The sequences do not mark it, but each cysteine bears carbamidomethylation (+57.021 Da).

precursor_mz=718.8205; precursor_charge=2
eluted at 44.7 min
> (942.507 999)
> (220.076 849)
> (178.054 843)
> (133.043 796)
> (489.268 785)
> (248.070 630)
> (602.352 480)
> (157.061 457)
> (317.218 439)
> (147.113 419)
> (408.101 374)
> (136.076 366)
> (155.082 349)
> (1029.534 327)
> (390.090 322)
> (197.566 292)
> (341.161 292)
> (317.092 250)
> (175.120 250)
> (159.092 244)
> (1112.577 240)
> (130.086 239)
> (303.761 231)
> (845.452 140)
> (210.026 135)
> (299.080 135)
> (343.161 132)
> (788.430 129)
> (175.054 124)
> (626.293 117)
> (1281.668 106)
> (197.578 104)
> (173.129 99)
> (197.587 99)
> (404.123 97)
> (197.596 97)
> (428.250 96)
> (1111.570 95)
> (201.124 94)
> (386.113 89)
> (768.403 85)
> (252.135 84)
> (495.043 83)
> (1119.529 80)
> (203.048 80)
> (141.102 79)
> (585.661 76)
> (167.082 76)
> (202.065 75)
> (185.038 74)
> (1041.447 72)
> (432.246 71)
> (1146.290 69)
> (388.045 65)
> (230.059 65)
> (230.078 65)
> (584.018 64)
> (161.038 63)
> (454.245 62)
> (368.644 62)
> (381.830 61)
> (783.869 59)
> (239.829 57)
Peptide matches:
1) CSCSPGWIGDGIK - firm
Chemical formula: C60H93N17O20S2
Calculated mass: 1435.6224 Da
Explained intensity: 60%
Backbone bonds with an ion: 10 of 12
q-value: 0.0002
Source protein: Fibrillin-1 (FBN1, F7CKI7)
Residues: 1351-1363
Organism: Equus caballus
Measured neutral mass: 1435.626 Da
Order not shown by the fragments: C1-S2, G11-I12
Peak annotations: 942.51 y9 | 220.08 a2 | 133.04 a1 | 489.27 y5 | 248.07 b2 | 602.35 y6 | 317.22 y3 | 147.11 y1 | 408.10 b3 | 155.08 internal PG | 1029.53 y10 | 390.09 b3-18 | 341.16 internal PGW | 159.09 immonium W | 130.09 y1-17 | 845.45 y8 | 343.16 internal IGDG | 788.43 y7 | 626.29 internal PGWIGD | 432.25 y4 | 230.06 b2-18 | 230.08 internal GDG | 454.25 internal PGWI

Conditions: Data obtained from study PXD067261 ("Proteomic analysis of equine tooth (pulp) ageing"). Sampled organism(s): Equus caballus. Conditions of this sample: material: dental pulp of cheek tooth; extract: guanidine hydrochloride extract. Proteins were digested with trypsin. The spectra were recorded on Q Exactive HF.